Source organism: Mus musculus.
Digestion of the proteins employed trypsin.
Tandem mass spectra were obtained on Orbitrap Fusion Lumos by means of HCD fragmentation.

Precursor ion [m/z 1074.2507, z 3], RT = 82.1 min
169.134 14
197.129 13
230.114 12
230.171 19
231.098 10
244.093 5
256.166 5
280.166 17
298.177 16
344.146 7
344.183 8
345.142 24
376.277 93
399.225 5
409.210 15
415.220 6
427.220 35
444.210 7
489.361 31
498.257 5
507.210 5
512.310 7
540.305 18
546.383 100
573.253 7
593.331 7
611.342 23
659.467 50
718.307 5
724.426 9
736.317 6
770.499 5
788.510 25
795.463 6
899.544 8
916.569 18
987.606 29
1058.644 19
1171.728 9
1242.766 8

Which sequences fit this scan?
TQDVEYMFGVVGIPVTEIALAAQELGIK[+229.1629] - 0.99

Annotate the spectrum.
169.134 int. PV-CO | 197.129 int. PV | 230.114 b2 | 230.171 cleaved tag | 231.098 int. TE | 244.093 int. QD | 256.166 int. GVV | 280.166 int. PVT-H2O | 298.177 int. PVT | 344.146 int. DVE | 344.183 int. TEI | 345.142 b3 | 376.277 y1 | 415.220 int. TEIA | 427.220 int. PVTE | 444.210 b4 | 489.361 y2 | 507.210 int. DVEY | 540.305 int. PVTEI | 546.383 y3 | 573.253 b5 | 611.342 int. PVTEIA | 659.467 y4 | 718.307 b6-H2O | 736.317 b6 | 770.499 y5-H2O | 788.510 y5 | 899.544 y6-NH3 | 916.569 y6 | 987.606 y7 | 1058.644 y8 | 1171.728 y9 | 1242.766 y10

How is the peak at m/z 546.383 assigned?
The ion at m/z 546.383 is y3, corresponding to the last 3 residues (GIK), charge 1+.

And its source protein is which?
2-hydroxyacyl-CoA lyase 1 (Hacl1, Q9QXE0), residues 29 to 56 (shared; other genes: 1).